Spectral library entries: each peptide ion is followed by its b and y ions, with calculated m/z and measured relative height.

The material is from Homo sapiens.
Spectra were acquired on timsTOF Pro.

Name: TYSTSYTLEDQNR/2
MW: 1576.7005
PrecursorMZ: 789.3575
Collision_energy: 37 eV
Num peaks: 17
265.118 29 b2
352.150 31 b3
417.220 27 y3
453.198 39 b4
532.247 56 y4
540.230 15 b5
661.290 75 y5
703.293 18 b6
774.374 10 y6
804.341 39 b7
875.422 100 y7
917.425 23 b8
1038.485 36 y8
1125.517 17 y9
1226.565 23 y10
1313.597 19 y11
1403.596 20 b12

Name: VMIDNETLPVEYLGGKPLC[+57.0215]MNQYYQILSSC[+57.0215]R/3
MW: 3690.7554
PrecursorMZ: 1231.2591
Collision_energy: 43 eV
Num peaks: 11
422.182 30 y3
573.270 61 b5
702.313 62 b6
803.360 56 b7
863.440 63 y7
916.444 44 b8
1059.500 100 y17^2+
1088.011 64 y18^2+
1189.567 9 y9
1388.666 76 y23^2+
1415.168 80 b24^2+

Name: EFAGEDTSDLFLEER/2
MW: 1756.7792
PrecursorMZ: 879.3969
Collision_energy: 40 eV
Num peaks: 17
304.162 47 y2
348.155 68 b3
405.177 71 b4
433.204 84 y3
534.219 75 b5
546.288 87 y4
649.246 54 b6
693.357 100 y5
806.441 77 y6
837.326 55 b8
921.468 73 y7
952.353 48 b9
1008.500 71 y8
1065.437 79 b10
1109.547 68 y9
1224.574 97 y10
1410.638 22 y12

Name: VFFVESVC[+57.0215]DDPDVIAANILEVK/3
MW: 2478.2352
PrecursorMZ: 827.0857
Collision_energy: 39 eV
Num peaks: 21
375.224 15 y3
394.213 25 b3
488.308 20 y4
493.281 19 b4
601.392 27 y5
622.324 13 b5
641.374 41 y12^2+
709.356 14 b6
715.435 17 y6
786.472 45 y7
808.424 26 b7
857.509 100 y8
968.455 13 b8
970.593 29 y9
1069.662 30 y10
1083.482 23 b9
1190.591 30 y21^2+
1198.509 22 b10
1281.741 22 y12
1410.588 13 b12
1509.657 2 b13

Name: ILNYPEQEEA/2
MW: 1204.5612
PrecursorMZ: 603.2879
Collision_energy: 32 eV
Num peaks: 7
341.218 56 b3
348.140 70 y3
504.282 55 b4
601.334 43 b5
702.294 100 y6
730.377 41 b6
858.436 22 b7

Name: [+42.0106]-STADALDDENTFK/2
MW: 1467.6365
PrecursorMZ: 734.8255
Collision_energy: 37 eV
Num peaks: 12
302.135 100 b3
417.162 37 b4
488.199 41 b5
509.272 41 y4
638.314 32 y5
753.341 51 y6
831.337 48 b8
868.368 19 y7
981.452 60 y8
1052.490 28 y9
1167.516 24 y10
1238.554 30 y11

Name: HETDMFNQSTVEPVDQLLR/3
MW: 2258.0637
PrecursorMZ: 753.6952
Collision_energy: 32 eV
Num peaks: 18
420.751 82 y7^2+
438.171 75 b7^2+
483.183 33 b4
485.272 41 y8^2+
502.201 64 b8^2+
614.224 44 b5
644.373 79 y5
743.441 48 y6
761.292 46 b6
840.494 71 y7
875.335 59 b7
969.536 74 y8
1003.394 26 b8
1068.605 38 y9
1090.426 100 b9
1169.652 19 y10
1256.684 52 y11
1290.542 46 b11